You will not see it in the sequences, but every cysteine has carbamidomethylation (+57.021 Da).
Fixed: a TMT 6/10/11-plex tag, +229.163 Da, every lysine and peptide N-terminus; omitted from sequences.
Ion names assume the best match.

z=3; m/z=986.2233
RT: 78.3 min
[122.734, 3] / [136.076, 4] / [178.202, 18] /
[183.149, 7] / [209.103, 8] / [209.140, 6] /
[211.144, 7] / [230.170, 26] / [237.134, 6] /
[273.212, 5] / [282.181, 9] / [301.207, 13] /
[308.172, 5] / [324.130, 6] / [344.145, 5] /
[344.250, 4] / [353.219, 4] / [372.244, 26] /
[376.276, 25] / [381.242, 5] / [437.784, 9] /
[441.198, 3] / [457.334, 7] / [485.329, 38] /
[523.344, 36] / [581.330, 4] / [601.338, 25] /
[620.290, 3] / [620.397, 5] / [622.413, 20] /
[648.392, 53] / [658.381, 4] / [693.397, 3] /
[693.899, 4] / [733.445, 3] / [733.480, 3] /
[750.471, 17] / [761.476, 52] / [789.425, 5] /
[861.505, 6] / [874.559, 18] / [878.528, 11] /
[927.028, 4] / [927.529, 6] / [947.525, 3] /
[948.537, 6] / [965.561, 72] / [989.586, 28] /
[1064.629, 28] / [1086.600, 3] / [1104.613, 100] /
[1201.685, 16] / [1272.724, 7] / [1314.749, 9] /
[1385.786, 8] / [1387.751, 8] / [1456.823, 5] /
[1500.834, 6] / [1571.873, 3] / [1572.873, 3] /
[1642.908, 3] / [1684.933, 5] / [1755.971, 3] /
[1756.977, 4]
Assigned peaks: 1104.61: b8; 965.56: y6; 648.39: b4; 761.48: b5; 485.33: b3; 523.34: y2; 1064.63: y7; 989.59: b7; 372.24: b2; 230.17: intact tag; 376.28: y1; 622.41: y3; 874.56: b6; 750.47: y4; 301.21: b1; 878.53: y5; 282.18: internal-PLA; 1314.75: b10; 1387.75: y10; 209.10: internal-AH; 1385.79: b11; 183.15: internal-PL-28; 1272.72: y9; 457.33: a3; 211.14: internal-PL; 209.14: internal-HV-28; 1500.83: y11; 948.54: y6-17; 237.13: internal-HV; 861.51: y5-17; 927.53: y15^2 13C; 324.13: internal-DAH; 1456.82: b12; 273.21: a1; 620.40: a4; 344.15: internal-LDD; 1684.93: b14; 308.17: internal-AHV; 581.33: internal-PLAALD; 344.25: a2; 136.08: imm. Y; 1756.98: b15 13C; 927.03: y15^2; 353.22: internal-PLAA; 733.45: y4-17; 1755.97: b15; 733.48: a5; 441.20: internal-LDDP; 1572.87: y12 13C; 1086.60: b8-18; 1642.91: y13; 1571.87: y12
Possible peptides:
1. AAIYLLDDPLAALDAHVSQQVFK: very high, 99%
Modifications: only the fixed ones
Chemical formula: C131[13C]8H220N30[15N]2O38
Calculated mass: 2955.6475 Da
Matched intensity: 89%
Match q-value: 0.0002
From protein: ATP-binding cassette sub-family C member 6 (Abcc6, Q9R1S7)
Residues: 769-791
Order not fixed by the main ion series: P9-L10

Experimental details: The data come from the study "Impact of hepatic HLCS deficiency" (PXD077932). Sample source (organism): Mus musculus. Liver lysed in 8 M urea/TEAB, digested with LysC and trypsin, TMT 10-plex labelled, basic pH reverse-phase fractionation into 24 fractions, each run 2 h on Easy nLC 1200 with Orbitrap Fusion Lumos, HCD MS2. Sample details: run type: fraction series; material: liver; genotype: Hlcs floxed; time: 24 h fasted; tmt mix: eGFP-injected control and iCre-injected Hlcs liver knockout; fraction: 11. Enzyme used for proteolysis: trypsin. Tandem mass spectra were obtained on Orbitrap Fusion Lumos by means of HCD fragmentation.